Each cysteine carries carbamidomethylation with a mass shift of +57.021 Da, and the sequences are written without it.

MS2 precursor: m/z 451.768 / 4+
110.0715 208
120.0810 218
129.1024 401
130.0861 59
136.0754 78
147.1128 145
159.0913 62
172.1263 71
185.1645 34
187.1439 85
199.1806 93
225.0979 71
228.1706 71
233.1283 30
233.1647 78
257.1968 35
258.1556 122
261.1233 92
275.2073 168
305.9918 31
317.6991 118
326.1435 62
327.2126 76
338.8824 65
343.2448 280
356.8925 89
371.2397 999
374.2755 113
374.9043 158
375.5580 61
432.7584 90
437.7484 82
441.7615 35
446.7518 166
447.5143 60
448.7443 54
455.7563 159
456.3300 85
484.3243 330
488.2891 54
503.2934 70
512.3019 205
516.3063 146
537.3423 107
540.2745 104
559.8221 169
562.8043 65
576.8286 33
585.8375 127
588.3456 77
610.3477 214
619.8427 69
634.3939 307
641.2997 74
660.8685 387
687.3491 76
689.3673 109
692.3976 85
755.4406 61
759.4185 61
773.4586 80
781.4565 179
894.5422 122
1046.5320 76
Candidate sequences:
  RTILTTSHLFPYVKK (almost certain, 99%)
Molecular formula: C85H138N22O21
Backbone bonds with an ion: 13 of 14
Taxon: Homo sapiens
Observed mass: 1803.043 Da
Residues whose order the peaks leave open: R1-T2
Peak identities:
110.07 imm H
120.08 imm F
129.10 y1-H2O
130.09 y1-NH3
136.08 imm Y
147.11 y1
225.10 internal SH
228.17 internal VK
233.13 internal PY-CO
257.20 y2-H2O
258.16 b2
261.12 internal PY
275.21 y2
317.70 y5 2+
326.14 internal TSH
343.24 a3
371.24 b3
374.28 y3
446.75 b8-H2O 2+
447.51 parent-NH3 4+
455.76 b8 2+
456.33 a4
484.32 b4
488.29 internal PYVK
503.29 b9-H2O 2+
512.30 b9 2+
516.31 y8 2+
537.34 y4
559.82 y9 2+
576.83 b10-H2O 2+
585.84 b10 2+
610.35 y10 2+
634.39 y5
660.87 y11 2+
755.44 b7-H2O
773.46 b7
781.46 y6
894.54 y7

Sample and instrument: Biological source: Homo sapiens. Proteins were proteolysed with trypsin. Fragmentation = HCD.